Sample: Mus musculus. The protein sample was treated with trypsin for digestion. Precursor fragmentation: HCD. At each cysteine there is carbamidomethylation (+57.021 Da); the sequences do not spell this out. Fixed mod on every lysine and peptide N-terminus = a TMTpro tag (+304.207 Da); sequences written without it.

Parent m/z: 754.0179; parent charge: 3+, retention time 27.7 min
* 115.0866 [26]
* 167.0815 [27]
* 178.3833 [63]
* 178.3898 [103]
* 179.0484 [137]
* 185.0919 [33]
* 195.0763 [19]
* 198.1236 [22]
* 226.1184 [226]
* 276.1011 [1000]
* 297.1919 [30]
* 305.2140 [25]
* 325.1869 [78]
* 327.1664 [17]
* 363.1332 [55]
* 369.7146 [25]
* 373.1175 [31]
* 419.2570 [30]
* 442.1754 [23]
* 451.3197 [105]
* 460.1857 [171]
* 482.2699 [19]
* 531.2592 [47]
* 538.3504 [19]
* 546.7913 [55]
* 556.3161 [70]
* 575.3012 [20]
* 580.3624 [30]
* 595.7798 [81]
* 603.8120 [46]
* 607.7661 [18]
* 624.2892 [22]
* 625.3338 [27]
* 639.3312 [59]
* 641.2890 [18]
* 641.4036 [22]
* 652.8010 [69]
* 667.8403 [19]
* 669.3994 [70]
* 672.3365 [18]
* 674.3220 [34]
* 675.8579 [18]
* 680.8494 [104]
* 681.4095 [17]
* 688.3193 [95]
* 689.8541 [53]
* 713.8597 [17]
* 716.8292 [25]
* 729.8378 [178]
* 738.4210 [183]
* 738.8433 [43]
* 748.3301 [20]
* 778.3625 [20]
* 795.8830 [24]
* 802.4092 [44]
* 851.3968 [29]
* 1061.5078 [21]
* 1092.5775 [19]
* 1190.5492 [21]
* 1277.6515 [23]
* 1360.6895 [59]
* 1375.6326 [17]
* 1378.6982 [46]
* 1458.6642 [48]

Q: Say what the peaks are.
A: y1 +C 179.0484; y2 +P 276.1011; y3 +S 363.1332; y4 +P 460.1857; b1 +N 419.2570; b2 +H 556.3161; b3 +L 669.3994; b6 +S(+79.97)PQ 1061.5078; b6^2+ 531.2592; b7 +E 1190.5492; b7^2+ 595.7798; b8^2+ +G 624.2892; b9^2+ +G 652.8010; b10 +A 1375.6326; b10^2+ 688.3193; b11^2+ +T 738.8433; b13^2+ +PQ 851.3968; y4-H2O 442.1754; b4-H3PO4 738.4210; b4-H3PO4^2+ 369.7146; b6-H3PO4^2+ 482.2699; b7-H3PO4 1092.5775; b7-H3PO4^2+ 546.7913; b8-H3PO4^2+ 575.3012; b9-H3PO4^2+ 603.8120; b10-H3PO4 1277.6515; b10-H3PO4^2+ 639.3312; b11-H3PO4 1378.6982; b11-H2O 1458.6642; b11-H3PO4^2+ 689.8541; b11-H2O^2+ 729.8378; b12-H2O^2+ 778.3625; b13-H3PO4^2+ 802.4092; a3 641.4036; int. PS-H2O 167.0815; int. PS 185.0919; int. PQ-CO 198.1236; int. PQ 226.1184; int. PQV 325.1869; int. TPQ 327.1664; whole tag 305.2140

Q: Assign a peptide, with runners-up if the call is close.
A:
* NHLS(+79.97)PQEGGATPQVPSPC, confident, 99%